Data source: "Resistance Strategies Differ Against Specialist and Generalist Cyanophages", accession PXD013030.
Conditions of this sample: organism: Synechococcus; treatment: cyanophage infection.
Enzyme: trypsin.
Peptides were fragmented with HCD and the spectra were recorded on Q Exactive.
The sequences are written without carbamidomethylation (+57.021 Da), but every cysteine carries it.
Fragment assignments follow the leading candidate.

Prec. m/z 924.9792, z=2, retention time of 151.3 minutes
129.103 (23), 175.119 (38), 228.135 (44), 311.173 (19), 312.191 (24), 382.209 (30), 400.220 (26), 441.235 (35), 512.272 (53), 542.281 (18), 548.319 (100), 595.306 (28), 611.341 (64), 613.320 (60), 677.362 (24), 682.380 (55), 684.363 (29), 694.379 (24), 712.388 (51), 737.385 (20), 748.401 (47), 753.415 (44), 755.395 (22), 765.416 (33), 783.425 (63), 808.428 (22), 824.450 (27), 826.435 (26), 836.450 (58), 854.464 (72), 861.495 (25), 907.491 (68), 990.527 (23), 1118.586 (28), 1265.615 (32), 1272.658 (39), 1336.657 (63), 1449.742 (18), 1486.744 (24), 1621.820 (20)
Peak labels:
548.319: y4
1336.657: y11
748.401: y6
228.135: b2
1272.658: y11-CH4SO
175.119: y1
1265.615: y10
382.209: b4-H2O
1118.586: y9
400.220: b4
677.362: y5
990.527: y8
1621.820: y14
311.173: b3-H2O
1449.742: y12
First choice: VQTAIAM(+15.99)QE(+14.02)VAEPYIR (moderate)
Neutral mass: 1847.944 Da